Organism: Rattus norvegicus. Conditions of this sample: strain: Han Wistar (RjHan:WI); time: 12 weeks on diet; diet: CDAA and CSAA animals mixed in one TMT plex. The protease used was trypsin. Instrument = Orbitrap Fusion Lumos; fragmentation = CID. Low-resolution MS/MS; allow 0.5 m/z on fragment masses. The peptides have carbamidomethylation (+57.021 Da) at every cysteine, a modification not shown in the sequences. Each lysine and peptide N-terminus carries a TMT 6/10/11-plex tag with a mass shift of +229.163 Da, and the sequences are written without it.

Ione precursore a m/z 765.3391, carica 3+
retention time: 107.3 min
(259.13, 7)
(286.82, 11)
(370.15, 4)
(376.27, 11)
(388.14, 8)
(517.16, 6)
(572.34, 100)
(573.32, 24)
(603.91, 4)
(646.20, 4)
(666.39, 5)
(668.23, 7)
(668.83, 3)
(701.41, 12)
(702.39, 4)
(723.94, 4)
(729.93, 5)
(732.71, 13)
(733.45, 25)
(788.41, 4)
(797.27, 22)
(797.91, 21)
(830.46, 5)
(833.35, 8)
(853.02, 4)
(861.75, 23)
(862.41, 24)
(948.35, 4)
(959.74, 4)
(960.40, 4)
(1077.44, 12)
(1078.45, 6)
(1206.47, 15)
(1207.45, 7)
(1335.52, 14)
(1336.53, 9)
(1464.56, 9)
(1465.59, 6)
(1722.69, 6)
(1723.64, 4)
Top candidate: DDEDEDEEEEEEPVK [near certain, 99%]
PTMs: only the fixed ones
Chemical formula: C88[13C]8H146N18[15N]2O44
Mass error: -2.4 ppm
Bond coverage: 9 of 14
Source protein: Nucleolin (Ncl, P13383)
Cleavage: one end was not made by the enzyme
Order taken from the database: D1-E5, P13-V14
Identified fragments:
(259.13, 7) none
(286.82, 11) y3^2+
(370.15, 4) none
(376.27, 11) y1
(388.14, 8) none
(517.16, 6) none
(572.34, 100) y3
(573.32, 24) y3 iso1
(603.91, 4) b8^2+
(646.20, 4) none
(666.39, 5) none
(668.23, 7) b9^2+
(668.83, 3) none
(701.41, 12) y4
(702.39, 4) y4 iso1
(723.94, 4) b10-H2O^2+
(729.93, 5) none
(732.71, 13) b10^2+
(733.45, 25) none
(788.41, 4) b11-H2O^2+
(797.27, 22) b11^2+
(797.91, 21) none
(830.46, 5) y5
(833.35, 8) b5
(853.02, 4) b12-H2O^2+
(861.75, 23) b12^2+
(862.41, 24) none
(948.35, 4) b6
(959.74, 4) none
(960.40, 4) none
(1077.44, 12) b7
(1078.45, 6) b7 iso1
(1206.47, 15) b8
(1207.45, 7) b8 iso1
(1335.52, 14) b9
(1336.53, 9) b9 iso1
(1464.56, 9) b10
(1465.59, 6) b10 iso1
(1722.69, 6) b12
(1723.64, 4) b12 iso1